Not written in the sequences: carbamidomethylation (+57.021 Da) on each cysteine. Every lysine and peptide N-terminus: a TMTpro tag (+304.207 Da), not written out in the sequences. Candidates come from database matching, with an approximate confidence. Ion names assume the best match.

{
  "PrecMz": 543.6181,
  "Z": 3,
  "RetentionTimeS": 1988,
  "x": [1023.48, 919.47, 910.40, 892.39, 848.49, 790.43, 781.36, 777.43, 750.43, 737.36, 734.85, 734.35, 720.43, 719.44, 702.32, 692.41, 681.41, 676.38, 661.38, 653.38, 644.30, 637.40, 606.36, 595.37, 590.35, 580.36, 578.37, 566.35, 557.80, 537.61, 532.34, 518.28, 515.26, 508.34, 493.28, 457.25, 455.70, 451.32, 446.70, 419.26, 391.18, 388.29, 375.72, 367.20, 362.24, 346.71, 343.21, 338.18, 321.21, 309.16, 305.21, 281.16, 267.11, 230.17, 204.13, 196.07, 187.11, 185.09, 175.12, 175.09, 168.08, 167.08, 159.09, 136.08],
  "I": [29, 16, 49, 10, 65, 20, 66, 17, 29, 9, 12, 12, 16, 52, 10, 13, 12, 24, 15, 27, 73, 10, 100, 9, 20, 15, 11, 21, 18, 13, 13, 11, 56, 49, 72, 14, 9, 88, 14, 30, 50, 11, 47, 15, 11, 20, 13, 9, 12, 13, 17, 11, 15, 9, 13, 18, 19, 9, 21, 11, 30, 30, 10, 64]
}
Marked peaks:
ion	m/z
y2 +PA	187.11
y3 +R	343.21
y5 +GD	515.26
y6 +E	644.30
y7 +H	781.36
y7++	391.18
y8 +E	910.40
y8++	455.70
y9 +I	1023.48
b1 +G	362.24
b2 +M	493.28
b3 +I	606.36
b4 +I	719.44
b5 +E	848.49
b7++ +HE	557.80
y8-H2O	892.39
y8-H2O++	446.70
a3	578.37
precursor-H2O+++	537.61
internal EH	267.11
intact tag	305.21
Potential peptides:
- GMIIEHEGDRPA (very strong, 99%)
Molecular formula: C63[13C]7H114N18[15N]2O22S | Monoisotopic mass: 1627.8313 Da | Error: +0.7 ppm | Intensity explained: 47% | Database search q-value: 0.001 | Observed mass: 1627.832 Da | Peptide ends: one end was not made by the enzyme | Stretches of unproven order: G8-D9, P11-A12

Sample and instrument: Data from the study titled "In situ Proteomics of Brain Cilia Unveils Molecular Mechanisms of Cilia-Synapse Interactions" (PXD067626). The sample was taken from Mus musculus. The sample: extract: streptavidin-enriched biotinylated proteins; fraction: fraction 3. Proteins were digested with trypsin. These are HCD spectra.